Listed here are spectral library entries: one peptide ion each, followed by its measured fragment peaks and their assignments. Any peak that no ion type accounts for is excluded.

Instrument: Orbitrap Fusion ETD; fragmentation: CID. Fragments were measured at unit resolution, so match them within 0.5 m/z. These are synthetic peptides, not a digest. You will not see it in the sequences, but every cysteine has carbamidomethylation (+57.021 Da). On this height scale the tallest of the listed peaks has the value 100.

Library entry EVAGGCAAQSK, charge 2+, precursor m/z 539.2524
200.97 5 a2
234.03 13 y2
282.08 7 b3-H2O
339.07 5 b4-H2O
362.09 11 y3
396.14 9 b5-H2O
425.20 48 y9 2+
433.14 15 y4
474.92 12 y10 2+
504.22 20 y5
505.18 8 y5 M+1
530.00 100 precursor-H2O 2+
556.19 7 b6-H2O
627.17 11 b7-H2O
664.17 11 y6
698.24 12 b8-H2O
721.26 13 y7
778.28 18 y8
779.26 6 y8 M+1
826.35 5 b9-H2O
849.29 27 y9
850.27 8 y9 M+1
913.34 5 b10-H2O
Match probability: 99%

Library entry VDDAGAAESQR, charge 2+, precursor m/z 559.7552
302.01 8 a3
330.11 11 b3
383.06 6 b4-H2O
401.12 8 b4
430.12 11 a5
452.72 13 y9 2+
510.25 15 y10 2+
511.17 17 b6-H2O
519.14 31 y4
520.16 7 y4 M+1
529.05 27 b6
550.58 100 precursor-H2O 2+
590.22 57 y5
591.17 10 y5 M+1
600.22 9 b7
661.20 27 y6
662.27 7 y6 M+1
711.26 5 b8-H2O
718.22 45 y7
719.22 13 y7 M+1
729.24 6 b8
789.25 17 y8
790.27 9 y8 M+1
904.33 10 y9
944.25 6 b10
Match probability: 99%

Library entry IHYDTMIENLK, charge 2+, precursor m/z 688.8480
223.05 3 a2
234.08 12 b2-NH3
251.08 40 b2
374.17 4 y3
396.13 2 b3-H2O
414.13 17 b3
415.15 5 b3 M+1
503.22 6 y4
504.22 2 y4 M+1
529.17 6 b4
530.22 2 b4 M+1
616.32 6 y5
617.24 3 y5 M+1
630.24 3 b5
631.25 1 b5 M+1
632.22 29 y10 2+
680.04 25 precursor-H2O 2+
747.37 5 y6
748.29 2 y6 M+1
761.25 5 b6
762.27 3 b6 M+1
848.36 10 y7
849.31 6 y7 M+1
874.36 8 b7
875.30 4 b7 M+1
963.39 22 y8
964.35 16 y8 M+1
1003.35 5 b8
1004.39 3 b8 M+1
1108.46 2 y9-H2O
1109.37 2 y9-NH3
1117.37 2 b9
1126.42 100 y9
1127.38 87 y9 M+1
1230.43 3 b10
Match probability: 99%

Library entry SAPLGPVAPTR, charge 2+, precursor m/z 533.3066
341.05 2 a4
369.14 5 b4
373.12 4 y3
408.19 5 b5-H2O
426.19 12 b5
444.18 4 y4
454.21 100 y9 2+
524.08 38 precursor-H2O 2+
640.27 19 y6
641.28 3 y6 M+1
693.28 2 b8
697.33 14 y7
698.28 2 y7 M+1
Match probability: 99%

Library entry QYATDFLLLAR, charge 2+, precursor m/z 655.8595
246.13 5 y2
264.12 1 a2
292.14 2 b2
346.15 1 b3-NH3
359.23 10 y3
363.16 1 b3
447.23 2 b4-NH3
472.33 10 y4
473.32 1 y4 M+1
561.21 2 b5-H2O
562.23 4 b5-NH3
585.44 7 y5
586.48 1 y5 M+1
647.02 100 precursor-H2O 2+
709.25 6 b6-NH3
710.25 1 b6-NH3 M+1
732.43 9 y6
733.39 2 y6 M+1
822.29 8 b7-NH3
823.30 2 b7-NH3 M+1
847.43 7 y7
848.42 1 y7 M+1
935.36 8 b8-NH3
936.34 2 b8-NH3 M+1
948.48 5 y8
949.44 1 y8 M+1
1019.47 7 y9
1020.45 2 y9 M+1
1048.43 4 b9-NH3
1049.40 1 b9-NH3 M+1
Match probability: 99%